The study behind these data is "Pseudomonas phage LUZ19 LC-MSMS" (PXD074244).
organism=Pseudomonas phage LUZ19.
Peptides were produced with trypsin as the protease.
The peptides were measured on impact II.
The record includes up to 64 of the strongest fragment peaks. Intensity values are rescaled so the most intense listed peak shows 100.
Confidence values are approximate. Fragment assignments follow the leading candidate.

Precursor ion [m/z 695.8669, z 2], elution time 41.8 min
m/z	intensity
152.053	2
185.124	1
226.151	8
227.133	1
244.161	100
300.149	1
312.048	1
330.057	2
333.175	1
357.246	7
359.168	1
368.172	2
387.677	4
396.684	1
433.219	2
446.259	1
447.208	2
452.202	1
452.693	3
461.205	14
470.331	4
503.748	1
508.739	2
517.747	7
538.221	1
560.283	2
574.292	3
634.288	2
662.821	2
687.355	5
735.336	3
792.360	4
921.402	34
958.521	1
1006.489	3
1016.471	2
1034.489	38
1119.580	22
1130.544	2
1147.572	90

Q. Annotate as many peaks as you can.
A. 244.161 is y2 +PK; 357.246 is y3 +I; 470.331 is y4 +L; 958.521 is y9; 433.219 is b3 +RFE; 634.288 is b5 +SN; 735.336 is b6 +T; 368.172 is b6(2+); 792.360 is b7 +G; 396.684 is b7(2+); 921.402 is b8 +E; 461.205 is b8(2+); 1034.489 is b9 +L; 517.747 is b9(2+); 1147.572 is b10 +I; 574.292 is b10(2+); 359.168 is b6-H2O(2+); 387.677 is b7-H2O(2+); 452.202 is b8-H2O(2+); 452.693 is b8-NH3(2+); 1016.471 is b9-H2O; 508.739 is b9-H2O(2+); 1130.544 is b10-NH3; 1006.489 is a9; 1119.580 is a10; 687.355 is p-NH3(2+)

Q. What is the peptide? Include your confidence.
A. RFESNTGELIPK, 0.99